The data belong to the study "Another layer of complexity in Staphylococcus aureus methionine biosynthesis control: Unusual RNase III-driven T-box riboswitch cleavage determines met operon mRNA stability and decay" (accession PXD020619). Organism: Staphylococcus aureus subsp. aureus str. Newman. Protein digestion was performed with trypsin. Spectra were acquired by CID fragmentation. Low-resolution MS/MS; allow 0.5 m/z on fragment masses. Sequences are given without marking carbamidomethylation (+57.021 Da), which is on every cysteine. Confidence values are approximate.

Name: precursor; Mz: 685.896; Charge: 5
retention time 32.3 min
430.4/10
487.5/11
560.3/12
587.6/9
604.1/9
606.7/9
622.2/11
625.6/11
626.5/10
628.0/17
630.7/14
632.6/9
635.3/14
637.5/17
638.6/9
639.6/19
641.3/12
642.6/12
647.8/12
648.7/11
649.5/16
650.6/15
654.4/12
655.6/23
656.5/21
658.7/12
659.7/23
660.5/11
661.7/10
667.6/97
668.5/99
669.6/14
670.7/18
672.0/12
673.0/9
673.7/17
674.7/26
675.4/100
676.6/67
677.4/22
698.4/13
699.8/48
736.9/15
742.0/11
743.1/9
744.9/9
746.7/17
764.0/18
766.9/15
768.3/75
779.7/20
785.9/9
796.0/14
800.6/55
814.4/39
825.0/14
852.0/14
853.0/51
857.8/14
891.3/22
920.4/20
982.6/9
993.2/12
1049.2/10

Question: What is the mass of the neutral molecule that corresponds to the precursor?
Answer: Taking the proton mass 1.00728 off the m/z and then multiplying by 5 gives 3424.444 Da.

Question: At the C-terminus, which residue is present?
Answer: K = lysine.

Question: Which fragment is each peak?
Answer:
* 667.6 = y16 3+
* 1049.2 = y17 2+ +P
* 699.8 = y17 3+
* 814.4 = y20 3+ +SQE
* 668.5 = b6
* 669.6 = b6 M+1

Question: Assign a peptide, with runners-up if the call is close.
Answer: QVESSHSTESQEPSHQDSTPQHEEEYYNK[Label:13C(6)15N(2)] 0.99

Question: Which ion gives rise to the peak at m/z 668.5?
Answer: That peak, m/z 668.5, is b6: the first 6 residues (QVESSH), charge 1+.

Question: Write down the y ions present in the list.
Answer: y16, y17 and y20.

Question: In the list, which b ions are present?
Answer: b6.

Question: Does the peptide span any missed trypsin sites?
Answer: None present.